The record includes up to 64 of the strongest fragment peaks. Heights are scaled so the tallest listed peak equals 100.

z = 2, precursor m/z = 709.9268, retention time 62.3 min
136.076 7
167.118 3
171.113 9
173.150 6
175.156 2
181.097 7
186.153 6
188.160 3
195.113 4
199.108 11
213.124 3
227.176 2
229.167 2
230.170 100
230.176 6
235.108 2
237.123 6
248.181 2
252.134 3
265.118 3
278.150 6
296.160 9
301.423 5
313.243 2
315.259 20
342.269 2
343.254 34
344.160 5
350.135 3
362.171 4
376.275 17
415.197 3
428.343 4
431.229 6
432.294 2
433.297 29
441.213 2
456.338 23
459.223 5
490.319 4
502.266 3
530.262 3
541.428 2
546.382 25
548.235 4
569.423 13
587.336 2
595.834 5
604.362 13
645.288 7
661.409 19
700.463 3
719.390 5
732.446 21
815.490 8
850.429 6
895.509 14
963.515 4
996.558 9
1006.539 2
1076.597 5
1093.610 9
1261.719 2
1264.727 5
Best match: (tmt)-ILLMDNNK(tmt), 99%
Modifications: a TMT 6/10/11-plex tag on the N-terminus and a TMT 6/10/11-plex tag on K8 | Chemical formula: C57[13C]8H113N13[15N]2O17S | Theoretical neutral mass: 1417.8369 Da | Precursor mass error: +1.5 ppm | Explained intensity: 47% | Protein: Leucine-rich repeat transmembrane neuronal protein 2 (Lrrtm2, Q8BGA3) | Location: 281-288 | Stretches of unproven order: none
Identified fragments:
- y1, 376.275
- y2, 490.319
- y3, 604.362
- y4, 719.390
- y5, 850.429
- y6, 963.515
- y7, 1076.597
- b1, 343.254
- b2, 456.338
- b3, 569.423
- b4, 700.463
- b5, 815.490
- y3-NH3, 587.336
- a1, 315.259
- a2, 428.343
- a3, 541.428
- whole tag, 230.170

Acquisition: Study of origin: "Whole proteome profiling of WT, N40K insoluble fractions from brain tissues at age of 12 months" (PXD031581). Biological source: Mus musculus. Recorded for this sample: run type: fraction series; material: hippocampus; time: 12 months of age; extract: RIPA-insoluble fraction (8 M urea, 2% SDS); tmt mix: wild type and N40K transgenic; fraction: 34. The digesting enzyme was trypsin. Precursors were fragmented using HCD; instrument: Q Exactive HF.